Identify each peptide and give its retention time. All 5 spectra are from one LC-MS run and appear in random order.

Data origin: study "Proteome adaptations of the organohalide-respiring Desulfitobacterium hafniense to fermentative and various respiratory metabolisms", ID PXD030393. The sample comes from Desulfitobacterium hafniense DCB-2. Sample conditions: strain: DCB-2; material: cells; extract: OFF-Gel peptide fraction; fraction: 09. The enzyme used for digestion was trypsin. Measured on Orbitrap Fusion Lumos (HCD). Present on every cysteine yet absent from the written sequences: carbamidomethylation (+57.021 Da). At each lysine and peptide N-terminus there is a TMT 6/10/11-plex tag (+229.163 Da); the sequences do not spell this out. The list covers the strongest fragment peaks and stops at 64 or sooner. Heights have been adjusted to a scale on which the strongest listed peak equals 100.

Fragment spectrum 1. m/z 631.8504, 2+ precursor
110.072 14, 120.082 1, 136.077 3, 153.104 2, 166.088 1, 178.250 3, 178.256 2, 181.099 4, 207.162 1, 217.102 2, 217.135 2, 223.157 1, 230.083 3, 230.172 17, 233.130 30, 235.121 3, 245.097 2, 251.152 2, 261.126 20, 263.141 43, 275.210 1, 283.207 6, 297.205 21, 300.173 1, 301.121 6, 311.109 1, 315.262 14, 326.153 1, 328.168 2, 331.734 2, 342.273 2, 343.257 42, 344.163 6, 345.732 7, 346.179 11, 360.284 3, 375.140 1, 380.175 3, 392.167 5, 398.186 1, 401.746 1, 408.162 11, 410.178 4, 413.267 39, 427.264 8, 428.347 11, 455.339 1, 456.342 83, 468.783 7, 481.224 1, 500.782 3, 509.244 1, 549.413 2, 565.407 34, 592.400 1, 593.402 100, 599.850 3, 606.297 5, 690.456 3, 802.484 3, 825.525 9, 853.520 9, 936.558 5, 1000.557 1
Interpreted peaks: 110.072 is immonium H | 120.082 is immonium F | 136.077 is immonium Y | 166.088 is y_1+ | 217.102 is internal M(ox)P-CO | 223.157 is internal LH-CO | 230.172 is whole tag | 233.130 is internal PY-CO | 235.121 is internal HP | 245.097 is internal M(ox)P | 251.152 is internal LH | 261.126 is internal PY | 263.141 is y_2+ | 311.109 is internal YM(ox) | 315.262 is a_1+ | 343.257 is b_1+ | 345.732 is b_4++ | 346.179 is y_3-CH4SO+ | 392.167 is y_3-H2O+ | 398.186 is internal HPY | 408.162 is internal PYM(ox) | 410.178 is y_3+ | 427.264 is b_5++ | 428.347 is a_2+ | 456.342 is b_2+ | 500.782 is b_6++ | 509.244 is y_4-CH4SO+ | 565.407 is a_3+ | 593.402 is b_3+ | 599.850 is prec-CH4SO++ | 606.297 is y_5-CH4SO+ | 690.456 is b_4+ | 825.525 is a_5+ | 853.520 is b_5+ | 936.558 is b_6-CH4SO+ | 1000.557 is b_6+
Assignment: LLHPYM(ox)PF
Certainty: 0.99
Recorded at 95.6 min

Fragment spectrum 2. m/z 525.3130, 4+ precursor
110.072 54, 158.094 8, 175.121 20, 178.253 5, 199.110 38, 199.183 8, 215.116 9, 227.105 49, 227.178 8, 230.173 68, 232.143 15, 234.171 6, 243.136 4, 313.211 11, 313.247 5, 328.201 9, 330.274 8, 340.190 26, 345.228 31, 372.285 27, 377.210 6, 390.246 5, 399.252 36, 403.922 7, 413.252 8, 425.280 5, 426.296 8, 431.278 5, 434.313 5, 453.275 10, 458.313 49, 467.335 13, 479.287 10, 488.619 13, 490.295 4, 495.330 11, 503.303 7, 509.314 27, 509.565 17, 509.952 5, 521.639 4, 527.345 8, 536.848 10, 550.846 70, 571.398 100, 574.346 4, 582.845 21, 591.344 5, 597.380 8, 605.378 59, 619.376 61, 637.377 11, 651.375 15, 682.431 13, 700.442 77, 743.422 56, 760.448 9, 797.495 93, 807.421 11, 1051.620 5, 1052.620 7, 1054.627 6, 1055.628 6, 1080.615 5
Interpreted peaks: 110.072 is immonium H | 158.094 is y_1-NH3+ | 175.121 is y_1+ | 199.110 is internal PE-CO | 199.183 is internal LL-CO | 215.116 is y_2-NH3+ | 227.105 is internal PE | 227.178 is internal LL | 230.173 is whole tag | 232.143 is y_2+ | 243.136 is internal EL | 328.201 is y_3-NH3+ | 340.190 is internal PEL | 345.228 is y_3+ | 377.210 is b_1+ | 390.246 is y_7-H2O++ | 399.252 is y_7++ | 426.296 is b_2-CH4SO+ | 431.278 is y_9+++ | 453.275 is internal PELL | 458.313 is y_4+ | 467.335 is internal KH-CO | 490.295 is b_2+ | 495.330 is internal KH | 503.303 is y_11+++ | 509.314 is prec-CH4SO++++ | 509.565 is prec-CH4SO++++ iso1 | 509.952 is b_9+++ | 527.345 is b_3-CH4SO+ | 571.398 is y_5+ | 574.346 is internal TDK | 582.845 is b_6++ | 591.344 is b_3+ | 651.375 is b_7++ | 682.431 is y_6-H2O+ | 700.442 is y_6+ | 743.422 is b_5-CH4SO+ | 797.495 is y_7+ | 807.421 is b_5+
Assignment: M(ox)ITTDKHPELLIGR
Certainty: 0.99
Recorded at 77.1 min

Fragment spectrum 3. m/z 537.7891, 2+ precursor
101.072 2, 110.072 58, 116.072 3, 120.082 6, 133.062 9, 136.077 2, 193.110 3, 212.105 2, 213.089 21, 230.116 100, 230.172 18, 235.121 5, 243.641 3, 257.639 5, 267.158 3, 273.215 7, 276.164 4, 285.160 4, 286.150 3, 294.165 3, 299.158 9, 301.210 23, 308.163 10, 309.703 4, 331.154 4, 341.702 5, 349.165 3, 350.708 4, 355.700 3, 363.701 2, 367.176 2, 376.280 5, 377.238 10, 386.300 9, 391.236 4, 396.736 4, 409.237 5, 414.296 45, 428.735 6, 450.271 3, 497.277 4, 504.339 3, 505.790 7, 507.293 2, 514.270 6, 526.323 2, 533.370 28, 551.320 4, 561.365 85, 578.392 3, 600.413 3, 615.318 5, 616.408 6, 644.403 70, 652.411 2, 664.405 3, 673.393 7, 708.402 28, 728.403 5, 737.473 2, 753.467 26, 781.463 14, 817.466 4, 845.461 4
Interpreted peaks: 110.072 is immonium H | 120.082 is immonium F | 133.062 is y_1+ | 212.105 is y_2-H2O+ | 213.089 is y_2-NH3+ | 230.116 is y_2+ | 230.172 is whole tag | 235.121 is internal HP | 273.215 is a_1+ | 301.210 is b_1+ | 349.165 is y_3-H2O+ | 367.176 is y_3+ | 386.300 is a_2+ | 414.296 is b_2+ | 505.790 is prec-CH4SO++ | 533.370 is a_3+ | 561.365 is b_3+ | 644.403 is b_4-CH4SO+ | 708.402 is b_4+ | 781.463 is b_5-CH4SO+ | 817.466 is a_5+ | 845.461 is b_5+
Assignment: ALFM(ox)HPN
Certainty: 0.99
Recorded at 70.1 min

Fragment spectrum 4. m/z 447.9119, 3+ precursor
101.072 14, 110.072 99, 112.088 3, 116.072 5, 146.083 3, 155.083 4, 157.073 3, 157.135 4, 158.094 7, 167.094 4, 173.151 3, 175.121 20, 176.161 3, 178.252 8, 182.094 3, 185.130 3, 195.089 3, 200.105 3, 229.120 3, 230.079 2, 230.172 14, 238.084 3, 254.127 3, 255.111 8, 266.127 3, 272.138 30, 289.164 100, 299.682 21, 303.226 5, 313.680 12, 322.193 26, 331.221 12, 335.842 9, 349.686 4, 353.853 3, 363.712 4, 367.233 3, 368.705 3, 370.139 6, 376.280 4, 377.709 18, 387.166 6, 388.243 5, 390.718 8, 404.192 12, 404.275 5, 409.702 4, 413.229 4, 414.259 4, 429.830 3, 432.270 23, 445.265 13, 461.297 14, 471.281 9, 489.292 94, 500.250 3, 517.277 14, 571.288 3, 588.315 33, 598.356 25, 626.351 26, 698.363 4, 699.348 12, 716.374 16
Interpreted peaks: 101.072 is immonium Q | 110.072 is immonium H | 112.088 is immonium R-NH3 | 157.135 is internal AL-CO | 158.094 is y_1-NH3+ | 167.094 is internal GH-CO | 175.121 is y_1+ | 185.130 is internal AL | 195.089 is internal GH | 200.105 is internal QA | 229.120 is internal LD | 230.079 is internal DN | 230.172 is whole tag | 266.127 is internal HQ | 272.138 is y_2-NH3+ | 289.164 is y_2+ | 303.226 is a_1+ | 313.680 is b_4++ | 331.221 is b_1+ | 349.686 is y_6-H2O++ | 368.705 is b_5-H2O++ | 377.709 is b_5++ | 387.166 is y_3-NH3+ | 404.192 is y_3+ | 404.275 is a_2+ | 413.229 is b_6++ | 414.259 is b_2-H2O+ | 432.270 is b_2+ | 461.297 is a_3+ | 471.281 is b_3-H2O+ | 489.292 is b_3+ | 500.250 is y_4-NH3+ | 517.277 is y_4+ | 571.288 is y_5-NH3+ | 588.315 is y_5+ | 598.356 is a_4+ | 626.351 is b_4+ | 698.363 is y_6-H2O+ | 699.348 is y_6-NH3+ | 716.374 is y_6+
Assignment: TTGHQALDNR
Certainty: 0.99
Recorded at 39.6 min

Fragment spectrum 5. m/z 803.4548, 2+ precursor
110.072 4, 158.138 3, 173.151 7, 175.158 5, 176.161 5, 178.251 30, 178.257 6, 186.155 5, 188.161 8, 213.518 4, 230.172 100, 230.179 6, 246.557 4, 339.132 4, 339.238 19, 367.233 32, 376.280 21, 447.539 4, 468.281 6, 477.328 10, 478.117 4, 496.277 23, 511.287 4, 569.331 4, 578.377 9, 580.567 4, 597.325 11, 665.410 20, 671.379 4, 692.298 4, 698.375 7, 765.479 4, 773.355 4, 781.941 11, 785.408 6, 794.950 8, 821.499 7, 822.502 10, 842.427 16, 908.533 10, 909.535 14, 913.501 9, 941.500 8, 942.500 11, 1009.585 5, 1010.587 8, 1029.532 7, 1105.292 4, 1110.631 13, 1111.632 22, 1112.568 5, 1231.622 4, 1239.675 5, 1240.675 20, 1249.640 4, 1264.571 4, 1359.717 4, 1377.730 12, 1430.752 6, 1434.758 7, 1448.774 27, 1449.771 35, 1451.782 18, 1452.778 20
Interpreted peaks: 110.072 is immonium H | 230.172 is whole tag | 339.238 is a_1+ | 367.233 is b_1+ | 376.280 is y_1+ | 468.281 is a_2+ | 477.328 is y_2+ | 496.277 is b_2+ | 569.331 is a_3+ | 578.377 is y_3+ | 597.325 is b_3+ | 665.410 is y_4+ | 698.375 is b_4+ | 785.408 is b_5+ | 821.499 is y_6+ | 842.427 is b_6+ | 908.533 is y_7+ | 913.501 is a_7+ | 941.500 is b_7+ | 1009.585 is y_8+ | 1110.631 is y_9+ | 1239.675 is y_10+
Assignment: HETTSGVSTTK
Certainty: 0.99
Recorded at 46.7 min